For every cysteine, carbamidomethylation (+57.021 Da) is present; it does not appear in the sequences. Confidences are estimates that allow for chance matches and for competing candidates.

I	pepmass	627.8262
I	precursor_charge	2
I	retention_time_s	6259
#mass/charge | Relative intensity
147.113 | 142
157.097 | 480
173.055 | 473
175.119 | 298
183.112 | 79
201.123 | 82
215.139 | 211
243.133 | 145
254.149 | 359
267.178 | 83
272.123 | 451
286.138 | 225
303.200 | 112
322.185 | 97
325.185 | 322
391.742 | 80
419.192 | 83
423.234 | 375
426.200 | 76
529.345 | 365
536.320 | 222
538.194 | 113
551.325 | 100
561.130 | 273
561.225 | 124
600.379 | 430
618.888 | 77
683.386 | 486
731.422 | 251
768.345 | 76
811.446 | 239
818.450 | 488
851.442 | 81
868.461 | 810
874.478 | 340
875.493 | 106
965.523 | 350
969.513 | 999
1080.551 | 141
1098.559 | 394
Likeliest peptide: (carb)-LETGQFLTFR (99%)
PTMs: carbamylation on the N-terminus
Calculated monoisotopic mass: 1253.6404 Da
Mass error: -2.1 ppm
Cleavages seen: 9 of 9
Protein match: Ubiquitin-like modifier-activating enzyme 6 (UBA6, A0AVT1)
Measured neutral mass: 1253.638 Da
Stretches of unproven order: none
Explained peaks: 175.119 y1; 322.185 y2; 423.234 y3; 536.320 y4; 683.386 y5; 811.446 y6; 868.461 y7; 969.513 y8; 1098.559 y9; 157.097 b1; 286.138 b2; 851.442 y7-NH3; 426.200 b4-H2O; 215.139 int. LT

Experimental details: Sample origin: Homo sapiens. Sample details: strain: NB4; material: cells; medium: RPMI-1640; method: label-free nanoLC-MS/MS, Q Exactive, Top10 HCD. The protease used was trypsin. For these spectra the fragmentation method was HCD.